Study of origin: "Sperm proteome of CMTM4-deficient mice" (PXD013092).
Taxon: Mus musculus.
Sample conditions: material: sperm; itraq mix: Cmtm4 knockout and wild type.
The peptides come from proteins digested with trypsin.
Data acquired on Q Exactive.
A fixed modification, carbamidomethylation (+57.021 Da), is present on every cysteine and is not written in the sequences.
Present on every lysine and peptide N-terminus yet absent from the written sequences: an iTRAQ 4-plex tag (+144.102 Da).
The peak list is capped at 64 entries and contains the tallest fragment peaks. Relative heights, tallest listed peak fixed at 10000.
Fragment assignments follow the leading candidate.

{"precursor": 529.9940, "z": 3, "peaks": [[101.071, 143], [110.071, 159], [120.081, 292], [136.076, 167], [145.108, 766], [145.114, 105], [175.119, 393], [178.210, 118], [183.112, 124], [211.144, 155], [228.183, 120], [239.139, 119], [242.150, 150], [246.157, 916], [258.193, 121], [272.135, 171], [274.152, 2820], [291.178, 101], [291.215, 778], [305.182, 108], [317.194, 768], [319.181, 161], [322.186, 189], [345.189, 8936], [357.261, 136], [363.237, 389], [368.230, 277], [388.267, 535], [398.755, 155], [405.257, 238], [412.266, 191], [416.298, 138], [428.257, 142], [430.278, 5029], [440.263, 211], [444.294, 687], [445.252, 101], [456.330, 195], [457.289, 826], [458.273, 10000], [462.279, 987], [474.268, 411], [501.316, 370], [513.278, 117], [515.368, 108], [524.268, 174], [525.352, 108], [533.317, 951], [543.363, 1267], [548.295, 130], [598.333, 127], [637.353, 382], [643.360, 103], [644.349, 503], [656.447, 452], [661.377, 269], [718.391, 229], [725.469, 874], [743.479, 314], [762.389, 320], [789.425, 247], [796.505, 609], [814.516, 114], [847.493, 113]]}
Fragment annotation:
101.071 immonium Q
145.108 cleaved tag
291.215 y(1)
405.257 y(2)
416.298 a(3)
444.294 b(3)
445.252 y(3)-NH3
462.279 y(3)
515.368 a(4)
525.352 b(4)-H2O
533.317 y(4)
543.363 b(4)
644.349 y(5)-NH3
656.447 b(5)
661.377 y(5)
725.469 b(6)-H2O
743.479 b(6)
796.505 b(7)-H2O
814.516 b(7)
Ranking:
1) VSLVLSALQAGNK, probability 0.98
Modified residues: only the fixed ones
Calculated monoisotopic mass: 1586.9599 Da
Bonds covered: 10 of 12
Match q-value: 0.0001
Observed mass: 1586.960 Da
Residues the ladder does not order: V1-L3